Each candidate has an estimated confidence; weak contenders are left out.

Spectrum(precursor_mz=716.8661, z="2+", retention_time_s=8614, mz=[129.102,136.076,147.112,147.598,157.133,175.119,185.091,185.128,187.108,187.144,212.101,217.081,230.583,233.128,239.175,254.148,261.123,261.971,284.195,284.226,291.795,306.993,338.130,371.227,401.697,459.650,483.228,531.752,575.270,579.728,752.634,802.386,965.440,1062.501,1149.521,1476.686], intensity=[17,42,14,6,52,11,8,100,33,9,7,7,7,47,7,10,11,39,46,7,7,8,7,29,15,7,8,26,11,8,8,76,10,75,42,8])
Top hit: ALVSPYPNGC(cam)NIK (confidence 99%)
Elemental formula: C63H101N17O19S
Calculated mass: 1431.7180 Da
Precursor mass error: -0.3 ppm
From protein: Lipoxygenase domain-containing protein (TRIADDRAFT_50085, B3RT70)
Precursor neutral mass: 1431.718 Da
Order taken from the database: A1-L2, P7-I12
Peak identities:
- 185.128: b2
- 802.386: y7
- 1062.501: y9
- 157.133: a2
- 233.128: int. PY-CO
- 284.195: b3
- 136.076: immonium Y
- 1149.521: y10
- 187.108: int. VS
- 371.227: b4
- 531.752: y9++
- 129.102: y1-H2O
- 401.697: y7++
- 147.112: y1
- 575.270: y10++
- 261.123: int. PY
- 965.440: y8
- 185.091: int. SP
- 483.228: y8++
- 212.101: int. PN

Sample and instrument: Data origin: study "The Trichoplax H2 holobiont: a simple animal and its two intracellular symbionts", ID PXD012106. The sample was sourced from Trichoplax sp. H2. The sample: material: whole animals. Protease: trypsin. Instrument: Q Exactive, HCD.